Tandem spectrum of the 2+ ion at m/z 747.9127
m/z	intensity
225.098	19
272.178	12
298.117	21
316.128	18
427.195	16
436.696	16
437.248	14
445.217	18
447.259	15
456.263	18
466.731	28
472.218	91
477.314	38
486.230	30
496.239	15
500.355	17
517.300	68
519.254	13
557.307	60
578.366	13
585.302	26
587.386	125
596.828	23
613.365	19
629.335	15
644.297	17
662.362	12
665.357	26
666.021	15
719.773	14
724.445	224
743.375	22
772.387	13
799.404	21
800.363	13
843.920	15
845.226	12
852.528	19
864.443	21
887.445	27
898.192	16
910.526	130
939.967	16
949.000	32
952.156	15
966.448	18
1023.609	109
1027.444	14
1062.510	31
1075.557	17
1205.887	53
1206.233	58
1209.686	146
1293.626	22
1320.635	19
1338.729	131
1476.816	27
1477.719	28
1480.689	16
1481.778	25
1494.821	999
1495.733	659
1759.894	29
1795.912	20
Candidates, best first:
#1 GVEWLWHSIVIR - very strong, 99%
Modified residues: none
Elemental formula: C72H107N19O16
Error: -2.3 ppm
Backbone bonds with an ion: 7 of 11
Fragment annotation: 500.355 (y4+) | 587.386 (y5+) | 724.445 (y6+) | 910.526 (y7+) | 1023.609 (y8+) | 1209.686 (y9+) | 1338.729 (y10+) | 472.218 (b4+) | 585.302 (b5+) | 596.828 (y9-NH3++) | 557.307 (a5+) | 1494.821 (precursor+) | 437.248 (int HSIV)

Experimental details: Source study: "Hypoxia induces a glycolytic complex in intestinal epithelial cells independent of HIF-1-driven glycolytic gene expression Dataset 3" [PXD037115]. Sample organism: Homo sapiens. Sample details: strain: Caco-2; material: cells. Digestion was done with trypsin. The instrument used was Q Exactive. Multiply charged fragments may be listed at their singly charged m/z, since the data were charge-deconvoluted.